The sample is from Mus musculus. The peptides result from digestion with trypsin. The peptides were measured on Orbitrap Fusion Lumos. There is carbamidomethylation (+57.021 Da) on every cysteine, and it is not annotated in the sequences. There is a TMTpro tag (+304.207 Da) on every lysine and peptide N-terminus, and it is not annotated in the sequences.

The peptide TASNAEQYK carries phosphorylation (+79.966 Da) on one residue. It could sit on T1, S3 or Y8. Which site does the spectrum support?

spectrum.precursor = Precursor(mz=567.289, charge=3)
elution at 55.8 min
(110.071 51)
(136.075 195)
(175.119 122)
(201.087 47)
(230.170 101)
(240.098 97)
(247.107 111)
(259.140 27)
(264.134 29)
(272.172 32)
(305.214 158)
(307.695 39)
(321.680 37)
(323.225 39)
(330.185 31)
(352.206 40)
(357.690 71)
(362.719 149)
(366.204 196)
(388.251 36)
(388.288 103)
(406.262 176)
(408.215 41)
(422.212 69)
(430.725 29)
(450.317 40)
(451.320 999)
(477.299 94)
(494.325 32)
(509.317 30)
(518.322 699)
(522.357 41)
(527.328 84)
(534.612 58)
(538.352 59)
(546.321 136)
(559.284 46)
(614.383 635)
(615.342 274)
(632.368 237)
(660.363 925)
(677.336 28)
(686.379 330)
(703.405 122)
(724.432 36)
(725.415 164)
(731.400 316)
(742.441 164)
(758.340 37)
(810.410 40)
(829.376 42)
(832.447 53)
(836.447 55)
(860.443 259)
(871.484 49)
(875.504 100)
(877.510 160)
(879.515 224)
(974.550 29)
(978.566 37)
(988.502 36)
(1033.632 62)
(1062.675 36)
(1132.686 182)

Ion evidence (b1 at 406.262 and b2 at 477.299) fits S3, not T1. The ions y2 at 614.383, y3 at 742.441 and y4 at 871.484 fit S3 and not Y8. The peptide is TAS[Phospho]NAEQYK, with the modification on S3.

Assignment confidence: almost certain, 99%
Peak identities: 451.320: y1, 660.363: b4-H3PO4, 614.383: y2, 731.400: b5-H3PO4, 860.443: b6-H3PO4, 136.075: imm Y, 406.262: b1, 742.441: y3, 725.415: y3-NH3, 305.214: cleaved tag, 546.321: b3-H3PO4, 477.299: b2, 871.484: y4, 201.087: int AE, 829.376: b5, 307.695: y2^2+, 758.340: b4, 724.432: y3-H2O, 988.502: b7-H3PO4